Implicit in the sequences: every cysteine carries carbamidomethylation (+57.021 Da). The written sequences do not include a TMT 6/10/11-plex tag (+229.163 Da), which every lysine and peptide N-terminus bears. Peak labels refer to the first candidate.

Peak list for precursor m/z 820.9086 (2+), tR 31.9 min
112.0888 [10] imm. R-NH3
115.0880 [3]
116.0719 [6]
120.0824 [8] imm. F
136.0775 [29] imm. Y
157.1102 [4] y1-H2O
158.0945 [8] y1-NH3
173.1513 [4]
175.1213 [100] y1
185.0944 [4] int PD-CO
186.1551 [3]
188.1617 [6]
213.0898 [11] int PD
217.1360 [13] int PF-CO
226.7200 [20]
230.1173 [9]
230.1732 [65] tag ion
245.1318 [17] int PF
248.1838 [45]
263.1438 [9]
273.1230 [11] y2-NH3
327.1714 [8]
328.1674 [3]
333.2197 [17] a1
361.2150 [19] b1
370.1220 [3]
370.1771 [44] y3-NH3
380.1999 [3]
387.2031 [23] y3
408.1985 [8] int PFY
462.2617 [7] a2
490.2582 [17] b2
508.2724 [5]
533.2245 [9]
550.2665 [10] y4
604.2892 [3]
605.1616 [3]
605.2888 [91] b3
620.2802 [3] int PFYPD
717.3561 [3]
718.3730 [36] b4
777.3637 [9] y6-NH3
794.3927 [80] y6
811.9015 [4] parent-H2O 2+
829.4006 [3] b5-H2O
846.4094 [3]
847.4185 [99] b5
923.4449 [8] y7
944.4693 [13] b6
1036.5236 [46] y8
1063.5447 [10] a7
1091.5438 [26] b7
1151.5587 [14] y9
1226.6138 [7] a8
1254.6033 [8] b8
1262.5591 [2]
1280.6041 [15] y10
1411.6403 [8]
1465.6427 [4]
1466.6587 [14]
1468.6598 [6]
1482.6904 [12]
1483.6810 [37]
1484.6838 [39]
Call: MEDLEPFYPDR
Probability: 0.99
Monoisotopic mass: 1639.7755 Da
Precursor error: +16.5 ppm
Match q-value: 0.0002
Measured neutral mass: 1639.803 Da
Residues the ladder does not order: P9-D10

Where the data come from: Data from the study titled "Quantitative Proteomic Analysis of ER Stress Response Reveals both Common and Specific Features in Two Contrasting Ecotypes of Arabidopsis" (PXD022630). The origin of the sample is Arabidopsis thaliana. Sample conditions: material: whole seedlings. Cleavage enzyme: trypsin. Which instrument and fragmentation? Q Exactive and HCD.